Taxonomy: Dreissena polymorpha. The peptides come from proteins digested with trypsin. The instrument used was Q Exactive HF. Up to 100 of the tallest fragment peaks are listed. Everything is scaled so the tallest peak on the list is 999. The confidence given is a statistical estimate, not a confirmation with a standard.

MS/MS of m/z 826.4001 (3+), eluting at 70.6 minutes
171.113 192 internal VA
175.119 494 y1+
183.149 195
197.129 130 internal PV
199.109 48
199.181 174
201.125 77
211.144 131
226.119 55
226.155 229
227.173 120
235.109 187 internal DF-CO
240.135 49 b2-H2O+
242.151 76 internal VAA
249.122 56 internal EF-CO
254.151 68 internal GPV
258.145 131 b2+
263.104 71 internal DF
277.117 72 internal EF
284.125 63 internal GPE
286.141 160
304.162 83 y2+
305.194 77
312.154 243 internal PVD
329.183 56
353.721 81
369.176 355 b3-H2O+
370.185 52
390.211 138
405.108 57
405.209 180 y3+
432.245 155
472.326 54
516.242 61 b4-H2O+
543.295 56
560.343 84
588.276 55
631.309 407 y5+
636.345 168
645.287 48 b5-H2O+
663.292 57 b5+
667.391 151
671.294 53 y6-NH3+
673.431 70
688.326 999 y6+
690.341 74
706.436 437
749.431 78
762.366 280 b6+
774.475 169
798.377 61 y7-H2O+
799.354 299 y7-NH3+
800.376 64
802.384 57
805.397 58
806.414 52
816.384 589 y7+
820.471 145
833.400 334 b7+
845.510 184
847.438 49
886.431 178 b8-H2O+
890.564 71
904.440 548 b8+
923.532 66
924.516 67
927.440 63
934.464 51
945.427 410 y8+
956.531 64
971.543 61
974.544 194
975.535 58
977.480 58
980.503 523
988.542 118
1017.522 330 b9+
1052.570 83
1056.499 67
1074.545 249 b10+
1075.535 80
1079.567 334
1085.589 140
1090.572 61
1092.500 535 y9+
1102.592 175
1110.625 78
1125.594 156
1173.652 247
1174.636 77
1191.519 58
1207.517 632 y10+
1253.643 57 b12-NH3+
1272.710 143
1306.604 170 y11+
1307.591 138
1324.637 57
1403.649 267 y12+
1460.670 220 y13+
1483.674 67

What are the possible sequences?
KEEFEVAAIGPVDFEQGPETER
Chance of being right: 0.99
Next best: none

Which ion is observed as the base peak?
m/z 688.326 is y6+: the last 6 residues (GPETER), charge 1+.

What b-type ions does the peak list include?
b2, b5, b6, b7, b8, b9 and b10.

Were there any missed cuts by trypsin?
1: after K1.